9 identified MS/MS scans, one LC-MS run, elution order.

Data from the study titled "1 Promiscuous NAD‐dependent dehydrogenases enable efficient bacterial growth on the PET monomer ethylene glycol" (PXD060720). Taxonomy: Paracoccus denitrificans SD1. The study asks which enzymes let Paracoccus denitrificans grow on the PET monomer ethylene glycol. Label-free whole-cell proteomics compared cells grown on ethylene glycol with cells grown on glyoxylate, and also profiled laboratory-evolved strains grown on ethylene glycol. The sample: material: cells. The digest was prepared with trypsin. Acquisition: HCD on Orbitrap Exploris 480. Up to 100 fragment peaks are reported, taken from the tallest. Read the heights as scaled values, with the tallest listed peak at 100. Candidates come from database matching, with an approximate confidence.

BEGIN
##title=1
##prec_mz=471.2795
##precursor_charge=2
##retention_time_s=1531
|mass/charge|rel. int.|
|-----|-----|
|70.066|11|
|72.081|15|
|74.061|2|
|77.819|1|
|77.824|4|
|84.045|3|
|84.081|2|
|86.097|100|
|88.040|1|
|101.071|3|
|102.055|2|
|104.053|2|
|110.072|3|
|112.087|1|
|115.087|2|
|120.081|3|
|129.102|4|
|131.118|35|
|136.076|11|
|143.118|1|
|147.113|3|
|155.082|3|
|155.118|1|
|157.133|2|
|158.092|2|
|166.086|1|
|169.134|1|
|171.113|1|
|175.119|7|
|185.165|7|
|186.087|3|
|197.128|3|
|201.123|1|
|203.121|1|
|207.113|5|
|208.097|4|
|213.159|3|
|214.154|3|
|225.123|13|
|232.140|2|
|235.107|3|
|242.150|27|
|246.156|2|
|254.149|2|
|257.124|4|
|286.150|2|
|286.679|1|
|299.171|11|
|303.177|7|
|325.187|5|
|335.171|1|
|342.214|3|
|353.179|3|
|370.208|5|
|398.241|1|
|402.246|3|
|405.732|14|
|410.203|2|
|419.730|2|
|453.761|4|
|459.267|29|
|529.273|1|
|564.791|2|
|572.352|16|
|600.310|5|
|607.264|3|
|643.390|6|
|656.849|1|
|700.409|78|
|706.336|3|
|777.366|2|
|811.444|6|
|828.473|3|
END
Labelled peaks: {"imm. V": 72.081, "imm. Q-NH3": 84.045, "imm. L/I": 86.097, "imm. Q": 101.071, "imm. R-NH3": 112.087, "int. IG-CO": 143.118, "y1-NH3": 158.092, "int. IG": 171.113, "y1": 175.119, "int. QG": 186.087, "a2": 214.154, "b2-NH3": 225.123, "y2": 232.140, "b2": 242.150, "int. QGA": 257.124, "y3-NH3": 286.150, "y6++": 286.679, "b3": 299.171, "y3": 303.177, "a4": 342.214, "b4-NH3": 353.179, "b4": 370.208, "y4": 402.246, "y5": 459.267, "y6": 572.352, "y7": 643.390, "y8": 700.409, "y9-NH3": 811.444, "y9": 828.473}
Peptide matches:
#1 LQGAIGVAGR (confident)
Precursor mass error: -1.0 ppm; Bonds covered: 9 of 9; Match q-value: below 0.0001; From protein: Peptidase S49 (Pden_2309, A1B4F6); Residues: 17-26

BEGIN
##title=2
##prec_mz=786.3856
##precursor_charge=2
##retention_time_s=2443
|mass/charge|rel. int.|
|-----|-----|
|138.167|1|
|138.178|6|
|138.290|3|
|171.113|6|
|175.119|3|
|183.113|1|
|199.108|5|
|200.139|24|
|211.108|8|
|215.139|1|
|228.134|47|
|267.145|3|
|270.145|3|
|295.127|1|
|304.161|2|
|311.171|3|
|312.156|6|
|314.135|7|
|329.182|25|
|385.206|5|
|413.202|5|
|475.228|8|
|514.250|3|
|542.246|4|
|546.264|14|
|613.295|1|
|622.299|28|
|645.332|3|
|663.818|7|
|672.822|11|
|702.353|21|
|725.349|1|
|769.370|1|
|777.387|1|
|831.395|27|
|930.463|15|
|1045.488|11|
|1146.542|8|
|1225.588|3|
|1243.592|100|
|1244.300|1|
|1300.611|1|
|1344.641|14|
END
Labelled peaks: {"int. VA": 171.113, "y1": 175.119, "int. TP": 199.108, "a2": 200.139, "b2-NH3": 211.108, "int. LT": 215.139, "b2": 228.134, "y2": 304.161, "b3-H2O": 311.171, "b3-NH3": 312.156, "int. PTD": 314.135, "b3": 329.182, "int. VEGV": 385.206, "int. PTDV": 413.202, "y4": 475.228, "int. PTDVE": 542.246, "y5": 546.264, "y12-H2O++": 613.295, "y12++": 622.299, "y6": 645.332, "y13-H2O++": 663.818, "y13++": 672.822, "y7": 702.353, "p-H2O++": 777.387, "y8": 831.395, "y9": 930.463, "y10": 1045.488, "y11": 1146.542, "y12-H2O": 1225.588, "y12": 1243.592, "y13": 1344.641}
Peptide matches:
#1 NLTPTDVEGVAGNER (confident)
Precursor mass error: -1.3 ppm; Bonds covered: 12 of 14; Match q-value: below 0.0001; From protein: Extracellular solute-binding protein, family 5 (Pden_1248, A1B1F9); Residues: 268-282

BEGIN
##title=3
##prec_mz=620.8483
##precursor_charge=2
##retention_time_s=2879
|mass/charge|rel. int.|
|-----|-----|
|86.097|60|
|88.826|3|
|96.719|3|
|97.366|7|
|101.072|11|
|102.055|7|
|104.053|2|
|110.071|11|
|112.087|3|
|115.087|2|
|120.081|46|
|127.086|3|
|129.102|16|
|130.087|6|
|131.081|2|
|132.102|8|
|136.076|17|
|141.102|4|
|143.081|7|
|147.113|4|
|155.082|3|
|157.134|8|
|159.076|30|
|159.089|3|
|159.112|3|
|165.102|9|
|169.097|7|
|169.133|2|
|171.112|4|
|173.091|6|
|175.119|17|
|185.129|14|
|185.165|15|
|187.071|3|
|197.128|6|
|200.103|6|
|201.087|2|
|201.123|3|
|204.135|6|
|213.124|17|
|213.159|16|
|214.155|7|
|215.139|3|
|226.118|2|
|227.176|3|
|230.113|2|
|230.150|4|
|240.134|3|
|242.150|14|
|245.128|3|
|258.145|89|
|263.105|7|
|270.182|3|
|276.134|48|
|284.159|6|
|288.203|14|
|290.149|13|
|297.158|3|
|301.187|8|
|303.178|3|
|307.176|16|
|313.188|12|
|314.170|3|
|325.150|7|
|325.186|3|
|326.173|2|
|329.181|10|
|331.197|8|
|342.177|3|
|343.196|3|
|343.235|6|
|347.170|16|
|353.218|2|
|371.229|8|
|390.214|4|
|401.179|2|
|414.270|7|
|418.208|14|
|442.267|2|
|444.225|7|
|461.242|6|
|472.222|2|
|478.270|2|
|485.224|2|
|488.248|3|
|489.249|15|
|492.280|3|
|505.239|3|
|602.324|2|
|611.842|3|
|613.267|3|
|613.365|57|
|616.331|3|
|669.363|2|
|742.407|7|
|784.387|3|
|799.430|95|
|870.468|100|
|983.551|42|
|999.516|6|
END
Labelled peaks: {"imm. L/I": 86.097, "imm. E": 102.055, "imm. R-NH3": 112.087, "a2": 131.081, "int. IA-CO": 157.134, "b2": 159.076, "int. PV-CO": 169.133, "y1": 175.119, "int. IA": 185.129, "int. VI-CO": 185.165, "int. GE": 187.071, "int. PV": 197.128, "int. VI": 213.159, "a3": 230.150, "b3-H2O": 240.134, "int. IAG": 242.150, "b3": 258.145, "int. GVI": 270.182, "y2": 288.203, "int. EPV": 326.173, "a4": 343.235, "b4-H2O": 353.218, "b4": 371.229, "a5": 414.270, "b5": 442.267, "y9++": 492.280, "p-H2O++": 611.842, "y5": 613.365, "y6": 742.407, "y7": 799.430, "y8": 870.468, "y9": 983.551}
Peptide matches:
#1 TGVIAGEPVELR (confident)
Precursor mass error: -0.2 ppm; Bonds covered: 8 of 11; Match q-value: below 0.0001; From protein: Homoserine dehydrogenase (Pden_3678, A1B8A1); Residues: 423-434

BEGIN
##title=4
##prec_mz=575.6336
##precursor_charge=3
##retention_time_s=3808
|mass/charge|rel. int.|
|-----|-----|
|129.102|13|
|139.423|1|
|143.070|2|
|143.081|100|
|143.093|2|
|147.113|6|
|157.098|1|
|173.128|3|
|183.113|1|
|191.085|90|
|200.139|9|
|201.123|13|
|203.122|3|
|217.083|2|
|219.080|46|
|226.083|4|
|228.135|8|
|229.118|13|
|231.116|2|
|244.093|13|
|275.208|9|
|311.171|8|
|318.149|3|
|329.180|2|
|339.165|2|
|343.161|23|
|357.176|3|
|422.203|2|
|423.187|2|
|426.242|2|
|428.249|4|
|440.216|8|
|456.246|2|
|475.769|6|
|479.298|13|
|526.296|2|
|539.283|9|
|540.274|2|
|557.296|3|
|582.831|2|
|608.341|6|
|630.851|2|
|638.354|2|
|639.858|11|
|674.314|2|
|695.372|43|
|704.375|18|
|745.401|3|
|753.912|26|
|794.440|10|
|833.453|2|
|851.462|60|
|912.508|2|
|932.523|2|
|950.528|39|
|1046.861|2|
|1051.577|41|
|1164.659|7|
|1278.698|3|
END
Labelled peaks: {"y1-H2O": 129.102, "y1": 147.113, "int. VG": 157.098, "int. TV-CO": 173.128, "int. TV-H2O": 183.113, "a2": 191.085, "int. NL-CO": 200.139, "int. TV": 201.123, "int. MV-CO": 203.122, "int. SE": 217.083, "b2": 219.080, "int. EN-H2O": 226.083, "int. NL": 228.135, "int. VE": 229.118, "int. MV": 231.116, "int. EN": 244.093, "y2": 275.208, "int. NLT-H2O": 311.171, "b3": 318.149, "int. NLT": 329.180, "int. ENL-H2O": 339.165, "int. VEN": 343.161, "int. ENL": 357.176, "int. NLTV": 428.249, "int. VENL": 456.246, "y9++": 475.769, "y4": 479.298, "y10++": 526.296, "y11++": 582.831, "y5": 608.341, "y12-H2O++": 630.851, "y12++": 639.858, "b6": 674.314, "y6": 695.372, "y13++": 704.375, "y14-NH3++": 745.401, "y14++": 753.912, "y7": 794.440, "y8-H2O": 833.453, "y8": 851.462, "y9-H2O": 932.523, "y9": 950.528, "y10": 1051.577, "y11": 1164.659, "y12": 1278.698}
Peptide matches:
#1 SMVENLTVGVSEGFKK (confident)
Precursor mass error: -1.4 ppm; Bonds covered: 13 of 15; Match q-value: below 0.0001; From protein: Large ribosomal subunit protein uL6 (rplF, A1B042); Residues: 70-85

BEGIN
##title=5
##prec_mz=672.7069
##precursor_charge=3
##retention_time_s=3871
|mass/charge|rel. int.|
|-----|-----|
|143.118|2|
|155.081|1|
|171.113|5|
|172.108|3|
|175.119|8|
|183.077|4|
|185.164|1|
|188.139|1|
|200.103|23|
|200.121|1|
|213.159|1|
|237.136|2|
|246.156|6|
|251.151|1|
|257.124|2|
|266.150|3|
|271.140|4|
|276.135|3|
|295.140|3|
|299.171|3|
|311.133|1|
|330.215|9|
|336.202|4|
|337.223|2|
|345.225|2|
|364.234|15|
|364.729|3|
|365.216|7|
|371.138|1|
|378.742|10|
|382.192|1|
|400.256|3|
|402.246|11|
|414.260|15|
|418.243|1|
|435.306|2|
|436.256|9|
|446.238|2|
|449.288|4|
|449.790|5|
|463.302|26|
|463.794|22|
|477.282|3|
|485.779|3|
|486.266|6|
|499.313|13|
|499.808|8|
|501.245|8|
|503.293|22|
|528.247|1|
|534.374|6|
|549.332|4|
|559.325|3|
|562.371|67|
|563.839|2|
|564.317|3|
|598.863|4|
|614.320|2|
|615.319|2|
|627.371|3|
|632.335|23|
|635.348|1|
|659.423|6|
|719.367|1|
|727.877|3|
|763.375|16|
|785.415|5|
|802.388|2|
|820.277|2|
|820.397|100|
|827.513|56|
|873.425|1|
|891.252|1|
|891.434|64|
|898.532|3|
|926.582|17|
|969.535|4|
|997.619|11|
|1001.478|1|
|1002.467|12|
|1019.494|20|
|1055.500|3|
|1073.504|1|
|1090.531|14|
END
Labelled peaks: {"int. AV-CO": 143.118, "int. AV": 171.113, "int. AQ-CO": 172.108, "y1": 175.119, "int. AQ": 200.103, "int. HV": 237.136, "y2": 246.156, "int. IH": 251.151, "int. QAG": 257.124, "int. PPA": 266.150, "int. AQA": 271.140, "int. VAQ": 299.171, "b6++": 330.215, "int. HVV": 336.202, "y3": 345.225, "b3": 364.234, "int. VPPA": 365.216, "b7++": 378.742, "y7++": 382.192, "y4": 402.246, "b8++": 414.260, "a4": 435.306, "int. PPAVA": 436.256, "int. IHVV": 449.288, "b4": 463.302, "b9++": 463.794, "y5-NH3": 486.266, "b10++": 499.313, "y10-H2O++": 501.245, "y5": 503.293, "a5": 534.374, "b5": 562.371, "int. PPAVAQ": 564.317, "b12++": 598.863, "y6-H2O": 614.320, "b13++": 627.371, "y6": 632.335, "b6": 659.423, "y15-NH3++": 719.367, "y15++": 727.877, "y7": 763.375, "y8-H2O": 802.388, "y8": 820.397, "b8": 827.513, "y9-H2O": 873.425, "y9": 891.434, "b9": 926.582, "b10": 997.619, "y10-H2O": 1001.478, "y10-NH3": 1002.467, "y10": 1019.494, "y11-NH3": 1073.504, "y11": 1090.531}
Peptide matches:
#1 LIHVVPPAVAQAGMETGVAR (confident)
Precursor mass error: +0.1 ppm; Bonds covered: 17 of 19; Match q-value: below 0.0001; From protein: Malate dehydrogenase (Oxaloacetate-decarboxylating) (NADP(+)), Phosphate acetyltransferase (Pden_0848, A1B0B6); Residues: 394-413

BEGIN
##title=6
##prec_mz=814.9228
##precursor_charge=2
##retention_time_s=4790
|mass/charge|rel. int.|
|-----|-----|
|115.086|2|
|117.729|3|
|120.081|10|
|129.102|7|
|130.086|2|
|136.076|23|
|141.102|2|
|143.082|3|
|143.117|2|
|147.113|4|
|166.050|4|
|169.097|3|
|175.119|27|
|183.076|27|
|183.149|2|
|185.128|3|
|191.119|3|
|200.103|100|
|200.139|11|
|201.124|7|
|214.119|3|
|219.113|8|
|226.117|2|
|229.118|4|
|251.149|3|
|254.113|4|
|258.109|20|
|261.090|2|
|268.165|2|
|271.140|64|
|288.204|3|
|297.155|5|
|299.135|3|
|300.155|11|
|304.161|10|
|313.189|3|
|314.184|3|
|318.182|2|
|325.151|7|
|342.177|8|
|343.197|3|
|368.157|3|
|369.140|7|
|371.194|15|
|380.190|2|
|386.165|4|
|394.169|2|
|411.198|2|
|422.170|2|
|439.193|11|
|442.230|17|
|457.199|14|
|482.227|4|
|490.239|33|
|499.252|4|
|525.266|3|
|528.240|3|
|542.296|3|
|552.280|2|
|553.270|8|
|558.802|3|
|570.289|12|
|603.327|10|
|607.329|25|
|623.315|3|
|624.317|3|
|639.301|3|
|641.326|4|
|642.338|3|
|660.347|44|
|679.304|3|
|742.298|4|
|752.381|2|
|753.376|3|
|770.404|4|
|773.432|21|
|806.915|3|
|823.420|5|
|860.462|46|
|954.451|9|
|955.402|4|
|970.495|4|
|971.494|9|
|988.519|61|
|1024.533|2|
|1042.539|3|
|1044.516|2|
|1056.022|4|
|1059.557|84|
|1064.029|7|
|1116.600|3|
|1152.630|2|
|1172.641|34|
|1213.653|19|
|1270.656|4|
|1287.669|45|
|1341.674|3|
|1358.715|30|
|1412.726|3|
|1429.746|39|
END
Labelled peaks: {"int. AA-CO": 115.086, "int. AA": 143.082, "y1": 175.119, "b2-NH3": 183.076, "int. LA": 185.128, "b2": 200.103, "int. SL": 201.124, "int. DL": 229.118, "b3-NH3": 254.113, "int. AAD": 258.109, "b3": 271.140, "int. ADL": 300.155, "y2": 304.161, "int. LAQ": 313.189, "a4": 314.184, "b4-NH3": 325.151, "b4": 342.177, "int. AADL": 371.194, "int. QAAD": 386.165, "b5-H2O": 439.193, "b5": 457.199, "y3": 490.239, "a6": 542.296, "b6-H2O": 552.280, "b6": 570.289, "y4": 603.327, "b7-H2O": 623.315, "b7": 641.326, "y5-H2O": 642.338, "y5": 660.347, "y14-H2O++": 770.404, "y6": 773.432, "y7": 860.462, "y8-NH3": 971.494, "y8": 988.519, "y9-NH3": 1042.539, "y9": 1059.557, "y10": 1172.641, "y11": 1287.669, "y12-NH3": 1341.674, "y12": 1358.715, "y13-NH3": 1412.726, "y13": 1429.746}
Peptide matches:
#1 AQAADLAQSLGIWER (confident)
Precursor mass error: -0.5 ppm; Bonds covered: 13 of 14; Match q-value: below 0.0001; From protein: Hydroxypyruvate reductase (Pden_2195, A1B443); Residues: 209-223

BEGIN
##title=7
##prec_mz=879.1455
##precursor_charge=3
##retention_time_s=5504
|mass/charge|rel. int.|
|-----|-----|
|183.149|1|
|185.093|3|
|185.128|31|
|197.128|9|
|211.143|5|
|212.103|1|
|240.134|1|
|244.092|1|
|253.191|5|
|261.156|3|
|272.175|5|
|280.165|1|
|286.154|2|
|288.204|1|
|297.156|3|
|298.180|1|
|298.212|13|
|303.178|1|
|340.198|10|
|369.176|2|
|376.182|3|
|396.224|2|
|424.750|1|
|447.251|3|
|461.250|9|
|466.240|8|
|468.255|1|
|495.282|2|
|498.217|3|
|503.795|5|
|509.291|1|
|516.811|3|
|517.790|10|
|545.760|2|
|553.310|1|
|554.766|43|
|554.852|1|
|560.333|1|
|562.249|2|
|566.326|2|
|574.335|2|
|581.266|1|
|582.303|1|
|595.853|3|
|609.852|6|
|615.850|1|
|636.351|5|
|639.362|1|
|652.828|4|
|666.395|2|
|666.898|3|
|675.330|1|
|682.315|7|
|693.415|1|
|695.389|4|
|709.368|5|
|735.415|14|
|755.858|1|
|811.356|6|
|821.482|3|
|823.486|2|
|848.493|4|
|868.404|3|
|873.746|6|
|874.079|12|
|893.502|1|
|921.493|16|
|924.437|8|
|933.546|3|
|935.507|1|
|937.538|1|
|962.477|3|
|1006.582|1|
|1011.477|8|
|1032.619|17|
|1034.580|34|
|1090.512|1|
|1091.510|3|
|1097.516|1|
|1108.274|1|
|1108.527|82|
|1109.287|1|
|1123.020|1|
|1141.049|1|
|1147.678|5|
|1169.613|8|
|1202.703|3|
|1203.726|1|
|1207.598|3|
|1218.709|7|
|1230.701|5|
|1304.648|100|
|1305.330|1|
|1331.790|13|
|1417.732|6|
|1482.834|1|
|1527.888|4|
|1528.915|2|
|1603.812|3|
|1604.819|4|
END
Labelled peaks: {"int. LP-CO": 183.149, "int. PS": 185.093, "b2": 185.128, "int. PV": 197.128, "int. LP": 211.143, "int. PGG": 212.103, "y2-NH3": 286.154, "int. PAQ": 297.156, "b3": 298.212, "y2": 303.178, "int. PGGK": 340.198, "int. PAQV": 396.224, "y3": 466.240, "b11++": 516.811, "y9-H2O++": 545.760, "y9++": 554.766, "y4": 581.266, "int. PAQVW": 582.303, "b12++": 609.852, "y11++": 652.828, "b13++": 666.395, "y5": 682.315, "int. PAQVWL": 695.389, "y12++": 709.368, "y6": 811.356, "y7": 924.437, "b10": 933.546, "y8": 1011.477, "b11": 1032.619, "y9-H2O": 1090.512, "y9-NH3": 1091.510, "y9": 1108.527, "y21++": 1169.613, "y10": 1207.598, "b12": 1218.709, "y11": 1304.648, "b13": 1331.790, "y12": 1417.732, "b15": 1527.888, "y13": 1603.812, "y13 iso1": 1604.819}
Peptide matches:
#1 IALPGGKPAQVWLPVPSLETDYQR (confident)
Precursor mass error: -0.9 ppm; Bonds covered: 15 of 23; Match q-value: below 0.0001; From protein: Transglutaminase domain protein (Pden_3586, A1B810); Residues: 52-75

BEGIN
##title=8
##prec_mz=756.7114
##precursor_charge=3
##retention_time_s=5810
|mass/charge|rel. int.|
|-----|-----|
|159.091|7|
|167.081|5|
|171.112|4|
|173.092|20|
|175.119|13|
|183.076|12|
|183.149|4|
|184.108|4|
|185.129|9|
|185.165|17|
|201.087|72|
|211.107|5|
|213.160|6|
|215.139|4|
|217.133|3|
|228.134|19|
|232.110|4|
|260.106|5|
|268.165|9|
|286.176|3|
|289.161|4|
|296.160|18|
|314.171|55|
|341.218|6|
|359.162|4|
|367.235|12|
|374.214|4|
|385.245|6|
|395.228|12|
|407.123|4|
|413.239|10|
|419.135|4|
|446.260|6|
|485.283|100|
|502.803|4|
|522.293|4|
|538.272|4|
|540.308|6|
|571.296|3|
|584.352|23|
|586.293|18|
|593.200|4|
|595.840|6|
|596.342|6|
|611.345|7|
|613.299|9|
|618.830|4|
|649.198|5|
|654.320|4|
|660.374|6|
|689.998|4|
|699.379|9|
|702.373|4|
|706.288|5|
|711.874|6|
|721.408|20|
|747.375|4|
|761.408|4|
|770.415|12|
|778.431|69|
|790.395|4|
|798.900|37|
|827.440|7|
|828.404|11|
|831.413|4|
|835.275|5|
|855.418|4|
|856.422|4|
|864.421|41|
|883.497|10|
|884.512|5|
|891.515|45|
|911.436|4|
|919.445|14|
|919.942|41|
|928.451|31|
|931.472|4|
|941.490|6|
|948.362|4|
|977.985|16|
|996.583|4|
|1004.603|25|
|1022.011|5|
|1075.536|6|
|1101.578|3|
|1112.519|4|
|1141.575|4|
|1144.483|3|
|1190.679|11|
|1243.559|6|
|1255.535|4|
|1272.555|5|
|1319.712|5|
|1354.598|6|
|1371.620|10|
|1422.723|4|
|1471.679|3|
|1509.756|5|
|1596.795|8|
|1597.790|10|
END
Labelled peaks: {"imm. W": 159.091, "int. LG": 171.112, "a2": 173.092, "y1": 175.119, "b2-H2O": 183.076, "int. AL": 185.129, "int. LV-CO": 185.165, "b2": 201.087, "int. LV": 213.160, "int. VQ": 228.134, "int. QM-CO": 232.110, "int. QM": 260.106, "a3": 286.176, "y2": 289.161, "b3-H2O": 296.160, "b3": 314.171, "int. LVQ": 341.218, "a4": 385.245, "b4-H2O": 395.228, "int. SSCE": 407.123, "b4": 413.239, "int. CEW": 419.135, "y8++": 446.260, "y4": 485.283, "y9++": 502.803, "y5": 584.352, "y10++": 595.840, "y10++ iso1": 596.342, "y12++": 711.874, "y6": 721.408, "y7-NH3": 761.408, "y7": 778.431, "y14-NH3++": 790.395, "y14++": 798.900, "y15-H2O++": 855.418, "y15++": 864.421, "y8": 891.515, "y16-H2O++": 919.445, "y16-NH3++": 919.942, "y16++": 928.451, "y17++": 977.985, "y9": 1004.603, "y10": 1190.679, "y11": 1319.712, "y12": 1422.723, "y13": 1509.756, "y14": 1596.795, "y14 iso1": 1597.790}
Peptide matches:
#1 EALVQMSSCEWLLGHVPVNR (probable)
From protein: Transcriptional regulator, GntR family (Pden_2105, A1B3V3); Residues: 172-191

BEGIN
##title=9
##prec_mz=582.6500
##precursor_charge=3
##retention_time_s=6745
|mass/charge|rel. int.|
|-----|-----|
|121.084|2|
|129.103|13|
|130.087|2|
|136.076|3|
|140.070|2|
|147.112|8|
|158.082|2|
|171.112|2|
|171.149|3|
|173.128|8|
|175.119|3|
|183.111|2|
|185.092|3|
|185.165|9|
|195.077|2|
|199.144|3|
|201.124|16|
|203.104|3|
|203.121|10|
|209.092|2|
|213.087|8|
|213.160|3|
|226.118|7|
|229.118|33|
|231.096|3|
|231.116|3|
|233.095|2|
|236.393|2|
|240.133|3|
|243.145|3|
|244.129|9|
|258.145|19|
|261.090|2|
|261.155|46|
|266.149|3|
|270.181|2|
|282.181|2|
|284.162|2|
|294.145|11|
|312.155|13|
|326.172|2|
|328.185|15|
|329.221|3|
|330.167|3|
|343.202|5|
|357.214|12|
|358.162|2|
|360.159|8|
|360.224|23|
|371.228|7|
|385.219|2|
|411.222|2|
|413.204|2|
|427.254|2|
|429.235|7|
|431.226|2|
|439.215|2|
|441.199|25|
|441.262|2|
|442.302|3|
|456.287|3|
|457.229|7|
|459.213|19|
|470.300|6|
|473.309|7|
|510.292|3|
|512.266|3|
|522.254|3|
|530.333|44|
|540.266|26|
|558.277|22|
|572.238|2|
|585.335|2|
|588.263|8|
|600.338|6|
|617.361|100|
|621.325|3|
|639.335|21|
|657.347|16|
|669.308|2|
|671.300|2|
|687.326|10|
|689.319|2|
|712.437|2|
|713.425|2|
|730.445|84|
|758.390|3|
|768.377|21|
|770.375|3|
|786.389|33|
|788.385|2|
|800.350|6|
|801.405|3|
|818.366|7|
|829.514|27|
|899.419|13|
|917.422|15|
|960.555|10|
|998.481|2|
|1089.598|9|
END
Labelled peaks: {"y1-H2O": 129.103, "y1-NH3": 130.087, "y1": 147.112, "int. GL": 171.112, "int. VV-CO": 171.149, "int. TV-CO": 173.128, "int. TV-H2O": 183.111, "int. VL-CO": 185.165, "int. VV": 199.144, "int. TV": 201.124, "a2": 203.104, "int. MV-CO": 203.121, "b2-H2O": 213.087, "int. VL": 213.160, "int. VE": 229.118, "b2": 231.096, "int. MV": 231.116, "int. EM-CO": 233.095, "int. LSG-H2O": 240.133, "y2-H2O": 243.145, "y2-NH3": 244.129, "int. LSG": 258.145, "int. EM": 261.090, "y2": 261.155, "int. GLV": 270.181, "b3-H2O": 312.155, "int. VEV": 328.185, "b3": 330.167, "y7-NH3++": 357.214, "int. VEM": 360.159, "y3": 360.224, "int. LSGL": 371.228, "int. VEVV": 427.254, "int. TVEV": 429.235, "b4-H2O": 441.199, "int. EVVE": 457.229, "b4": 459.213, "y4": 473.309, "y5": 530.333, "b5-H2O": 540.266, "b5": 558.277, "y6-NH3": 600.338, "y6": 617.361, "b6-H2O": 639.335, "b6": 657.347, "y7-H2O": 712.437, "y7-NH3": 713.425, "y7": 730.445, "a7": 758.390, "b7-H2O": 768.377, "b7": 786.389, "y8": 829.514, "b8-H2O": 899.419, "b8": 917.422, "y9": 960.555, "b9-H2O": 998.481, "y10": 1089.598}
Peptide matches:
#1 ETVEVVEMVLSGLVNK (confident)
Precursor mass error: +0.0 ppm; Bonds covered: 14 of 15; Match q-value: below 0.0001; From protein: Acetylglutamate kinase (argB, A1B0E7); Residues: 97-112